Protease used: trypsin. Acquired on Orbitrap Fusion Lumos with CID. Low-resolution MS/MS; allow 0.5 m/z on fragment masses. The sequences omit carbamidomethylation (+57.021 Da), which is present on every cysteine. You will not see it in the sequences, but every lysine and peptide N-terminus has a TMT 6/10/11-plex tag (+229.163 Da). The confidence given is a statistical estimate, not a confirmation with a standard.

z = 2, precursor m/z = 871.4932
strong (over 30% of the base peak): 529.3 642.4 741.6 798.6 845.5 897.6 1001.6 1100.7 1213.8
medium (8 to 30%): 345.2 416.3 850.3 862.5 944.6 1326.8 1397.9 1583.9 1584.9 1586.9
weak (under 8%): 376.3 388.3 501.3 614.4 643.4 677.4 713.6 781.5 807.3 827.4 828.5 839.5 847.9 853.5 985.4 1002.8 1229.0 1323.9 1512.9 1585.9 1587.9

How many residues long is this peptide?
The peptide has 15 residues.

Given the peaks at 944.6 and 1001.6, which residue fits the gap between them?
The two peaks differ by 57.0; this matches glycine (G), residue mass 57.0.

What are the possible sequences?
DALLVGVPAGSNPFR
Estimated confidence: 99%
Not ruled out: none

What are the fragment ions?
- y6+, 677.4
- y8+, 845.5
- y9+, 944.6
- y10+, 1001.6
- y11+, 1100.7
- y12+, 1213.8
- y13+, 1326.8
- y14+, 1397.9
- b1+, 345.2
- b2+, 416.3
- b3+, 529.3
- b4+, 642.4
- b5+, 741.6
- b6+, 798.6
- b7+, 897.6
- b12+, 1323.9
- y8-H2O+, 827.4
- y8-NH3+, 828.5
- b6-NH3+, 781.5
- a2+, 388.3
- a4+, 614.4
- a5+, 713.6
- prec-H2O++, 862.5
- b4+ 13C, 643.4
- y10+ 13C, 1002.8